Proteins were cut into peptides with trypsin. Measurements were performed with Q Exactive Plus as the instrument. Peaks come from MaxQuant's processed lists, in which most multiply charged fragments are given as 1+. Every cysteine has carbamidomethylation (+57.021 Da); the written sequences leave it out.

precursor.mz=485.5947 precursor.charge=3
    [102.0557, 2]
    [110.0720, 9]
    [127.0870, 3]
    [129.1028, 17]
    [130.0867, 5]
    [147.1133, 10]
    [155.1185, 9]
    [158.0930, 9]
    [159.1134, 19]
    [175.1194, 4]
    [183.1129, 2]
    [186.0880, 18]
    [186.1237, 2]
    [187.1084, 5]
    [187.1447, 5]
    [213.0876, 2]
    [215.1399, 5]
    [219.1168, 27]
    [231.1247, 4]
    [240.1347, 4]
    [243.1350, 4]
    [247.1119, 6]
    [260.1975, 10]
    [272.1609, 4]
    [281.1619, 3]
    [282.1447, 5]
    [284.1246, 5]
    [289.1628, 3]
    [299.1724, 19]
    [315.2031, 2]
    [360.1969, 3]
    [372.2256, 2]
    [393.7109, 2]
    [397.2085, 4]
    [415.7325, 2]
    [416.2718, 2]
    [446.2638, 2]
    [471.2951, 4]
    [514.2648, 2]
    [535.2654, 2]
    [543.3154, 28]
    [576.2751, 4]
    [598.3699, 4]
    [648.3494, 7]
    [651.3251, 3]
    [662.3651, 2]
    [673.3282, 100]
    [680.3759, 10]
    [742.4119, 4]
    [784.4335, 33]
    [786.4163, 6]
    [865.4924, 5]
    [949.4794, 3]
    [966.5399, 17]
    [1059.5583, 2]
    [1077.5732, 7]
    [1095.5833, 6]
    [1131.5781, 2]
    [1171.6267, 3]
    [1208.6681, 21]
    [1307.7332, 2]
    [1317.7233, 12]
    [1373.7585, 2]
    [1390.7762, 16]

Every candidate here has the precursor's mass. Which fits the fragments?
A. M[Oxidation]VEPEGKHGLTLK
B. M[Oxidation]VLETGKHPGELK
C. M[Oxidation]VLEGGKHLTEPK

M[Oxidation]VLETGKHPGELK, labeled B. Number of matched b and y ions: 5 for A, 13 for B and 8 for C.

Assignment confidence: 0.99
Peak labels: 147.1133 y1, 260.1975 y2, 446.2638 y4, 543.3154 y5, 272.1609 y5^2+, 680.3759 y6, 865.4924 y8, 966.5399 y9, 1095.5833 y10, 1208.6681 y11, 1307.7332 y12, 247.1119 b2, 360.1969 b3, 129.1028 y1-18, 130.0867 y1-17, 662.3651 y6-18, 1077.5732 y10-18, 183.1129 b2-64, 1131.5781 b11-64, 219.1168 a2, 284.1246 int PGE, 397.2085 int PGEL, 102.0557 immonium E, 110.0720 immonium H